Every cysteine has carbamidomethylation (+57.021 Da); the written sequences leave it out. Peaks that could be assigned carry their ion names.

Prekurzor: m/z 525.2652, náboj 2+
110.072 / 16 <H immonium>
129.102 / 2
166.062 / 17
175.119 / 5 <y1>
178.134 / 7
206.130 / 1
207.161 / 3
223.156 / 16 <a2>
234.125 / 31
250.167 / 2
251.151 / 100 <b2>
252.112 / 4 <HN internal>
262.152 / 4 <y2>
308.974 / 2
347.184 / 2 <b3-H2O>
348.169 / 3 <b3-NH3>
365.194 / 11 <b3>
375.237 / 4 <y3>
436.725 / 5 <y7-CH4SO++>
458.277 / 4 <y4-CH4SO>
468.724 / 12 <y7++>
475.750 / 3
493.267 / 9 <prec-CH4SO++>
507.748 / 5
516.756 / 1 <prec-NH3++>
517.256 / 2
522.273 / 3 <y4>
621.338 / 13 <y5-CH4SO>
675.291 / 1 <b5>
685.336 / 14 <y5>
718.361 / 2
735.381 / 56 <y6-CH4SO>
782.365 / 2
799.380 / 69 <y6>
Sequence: LHNYM(ox)LSR
Estimated probability: 99%
Explained intensity: 82% | Bond coverage: 7 of 7 | From protein: Chondroitin sulfate synthase 3 (CHSY3, Q70JA7) | Location: 405-412 | Measured neutral mass: 1048.516 Da

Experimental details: Source species: Homo sapiens. The digestion used trypsin. The fragments were produced by HCD.